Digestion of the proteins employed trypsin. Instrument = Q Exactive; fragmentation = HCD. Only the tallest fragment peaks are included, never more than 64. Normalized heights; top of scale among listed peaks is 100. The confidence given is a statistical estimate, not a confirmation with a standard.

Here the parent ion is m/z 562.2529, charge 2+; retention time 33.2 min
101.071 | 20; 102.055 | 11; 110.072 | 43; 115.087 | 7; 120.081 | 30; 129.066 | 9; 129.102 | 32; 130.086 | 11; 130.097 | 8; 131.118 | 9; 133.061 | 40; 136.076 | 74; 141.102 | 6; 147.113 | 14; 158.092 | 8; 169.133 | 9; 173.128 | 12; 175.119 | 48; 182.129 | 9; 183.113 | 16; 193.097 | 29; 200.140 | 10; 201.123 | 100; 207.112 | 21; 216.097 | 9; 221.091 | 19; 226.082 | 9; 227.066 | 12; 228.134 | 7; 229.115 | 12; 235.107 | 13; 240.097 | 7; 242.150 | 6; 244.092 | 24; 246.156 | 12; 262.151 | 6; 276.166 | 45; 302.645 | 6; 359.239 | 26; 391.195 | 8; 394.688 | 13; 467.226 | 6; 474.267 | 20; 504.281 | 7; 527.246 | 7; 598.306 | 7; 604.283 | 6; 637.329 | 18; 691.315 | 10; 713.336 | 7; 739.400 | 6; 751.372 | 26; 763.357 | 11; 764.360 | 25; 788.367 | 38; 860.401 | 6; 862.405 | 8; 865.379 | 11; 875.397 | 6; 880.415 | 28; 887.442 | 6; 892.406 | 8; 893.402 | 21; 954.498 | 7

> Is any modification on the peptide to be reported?
None.

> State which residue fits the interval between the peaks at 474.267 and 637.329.
The two peaks differ by 163.062; this matches tyrosine (Y), residue mass 163.063.

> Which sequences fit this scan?
1. DQENYDLAR	high, 99%

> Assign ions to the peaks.
y1 (175.119), y2 (246.156), y3 (359.239), y4 (474.267), y5 (637.329), y6 (751.372), y7 (880.415), b2 (244.092), y1-NH3 (158.092), y7-H2O (862.405), b2-H2O (226.082), b2-NH3 (227.066), a2 (216.097), Q immonium (101.071), E immonium (102.055), Y immonium (136.076)

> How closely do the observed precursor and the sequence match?
From the calculated m/z, 562.2544, an error of -2.6 ppm follows.

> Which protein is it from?
Transcription factor E2F2 (E2f2, O77051), residues 146 to 154.